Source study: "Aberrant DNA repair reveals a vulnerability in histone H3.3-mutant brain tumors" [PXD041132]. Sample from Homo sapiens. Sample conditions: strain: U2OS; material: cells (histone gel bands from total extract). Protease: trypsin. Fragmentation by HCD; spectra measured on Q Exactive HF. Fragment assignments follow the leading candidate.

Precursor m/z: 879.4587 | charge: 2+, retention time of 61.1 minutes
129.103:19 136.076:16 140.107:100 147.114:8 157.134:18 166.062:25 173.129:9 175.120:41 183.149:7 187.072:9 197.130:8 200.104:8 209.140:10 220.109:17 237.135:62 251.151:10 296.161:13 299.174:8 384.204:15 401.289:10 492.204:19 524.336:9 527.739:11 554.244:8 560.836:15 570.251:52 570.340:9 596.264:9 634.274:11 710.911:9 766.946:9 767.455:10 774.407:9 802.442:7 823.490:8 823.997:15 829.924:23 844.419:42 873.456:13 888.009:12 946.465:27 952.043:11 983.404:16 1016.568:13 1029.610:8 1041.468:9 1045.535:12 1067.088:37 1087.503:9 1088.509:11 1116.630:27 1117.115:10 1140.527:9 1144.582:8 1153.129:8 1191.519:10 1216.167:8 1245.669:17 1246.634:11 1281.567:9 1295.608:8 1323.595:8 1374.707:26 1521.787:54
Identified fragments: y1 (175.120); a2 (209.140); b2 (237.135); b3 (384.204); y3 (401.289); y13 2+ (829.924); y9 (1116.630); y10 (1245.669); y11 (1374.707); y12 (1521.787)
Candidates, best first:
  VHFEESSK(prop)LEDLLR 85%
Chemical formula: C78H124N20O26; Mass error: +1.9 ppm; Intensity explained: 26%; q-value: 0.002; Protein match: X-ray repair cross-complementing protein 6 (XRCC6, P12956); Protein positions: 231-244